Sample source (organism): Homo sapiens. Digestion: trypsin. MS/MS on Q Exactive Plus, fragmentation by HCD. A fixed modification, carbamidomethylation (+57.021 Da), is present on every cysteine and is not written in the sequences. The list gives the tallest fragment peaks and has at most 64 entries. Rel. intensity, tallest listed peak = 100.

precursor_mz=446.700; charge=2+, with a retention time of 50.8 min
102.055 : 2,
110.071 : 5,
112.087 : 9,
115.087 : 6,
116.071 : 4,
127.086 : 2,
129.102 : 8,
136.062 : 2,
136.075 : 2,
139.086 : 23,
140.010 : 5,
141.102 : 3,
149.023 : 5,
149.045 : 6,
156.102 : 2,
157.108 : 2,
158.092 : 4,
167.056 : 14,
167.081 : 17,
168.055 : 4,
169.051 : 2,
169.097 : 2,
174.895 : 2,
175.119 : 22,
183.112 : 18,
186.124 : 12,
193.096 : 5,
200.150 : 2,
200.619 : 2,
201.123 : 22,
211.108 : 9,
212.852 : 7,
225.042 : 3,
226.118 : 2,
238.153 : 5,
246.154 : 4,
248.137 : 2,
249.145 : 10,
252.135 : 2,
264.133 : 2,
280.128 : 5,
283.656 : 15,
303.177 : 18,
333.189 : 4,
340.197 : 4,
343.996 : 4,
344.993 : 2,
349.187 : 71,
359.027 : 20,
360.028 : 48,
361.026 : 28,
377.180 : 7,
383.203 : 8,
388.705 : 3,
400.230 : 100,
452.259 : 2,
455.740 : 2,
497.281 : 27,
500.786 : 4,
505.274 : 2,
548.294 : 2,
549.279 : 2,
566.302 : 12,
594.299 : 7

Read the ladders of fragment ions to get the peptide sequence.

From precursor m/z 446.700 and charge 2+, the neutral mass comes to 891.385 Da.

y series, C-terminal residue first, counted from water plus a proton (19.018):
y1 175.119: +156.101 = R
y2 246.154: +71.035 = A
y3 303.177: +57.023 = G
y4 400.230: +97.053 = P
y5 497.281: +97.051 = P
Last y ion to whole peptide (MH+): 395.11 = an unresolved gap

What the steps support is [395.11 Da]PPGAR; they leave the rest open.

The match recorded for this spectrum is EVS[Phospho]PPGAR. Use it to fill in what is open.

Gap 395.11 -> EVS[Phospho] (395.109)
Whole peptide: calculated 891.385 Da, measured 891.385.

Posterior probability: 0.99
Peaks accounted for:
| m/z | ion |
|---|---|
| 102.055 | a1 |
| 112.087 | immonium R-NH3 |
| 157.108 | y1-H2O |
| 158.092 | y1-NH3 |
| 175.119 | y1 |
| 200.619 | y4²⁺ |
| 201.123 | a2 |
| 211.108 | b2-H2O |
| 226.118 | PGA internal |
| 246.154 | y2 |
| 249.145 | y5²⁺ |
| 252.135 | PPG internal |
| 283.656 | y6-H3PO4²⁺ |
| 303.177 | y3 |
| 333.189 | y7-H3PO4²⁺ |
| 383.203 | y4-NH3 |
| 400.230 | y4 |
| 497.281 | y5 |
| 566.302 | y6-H3PO4 |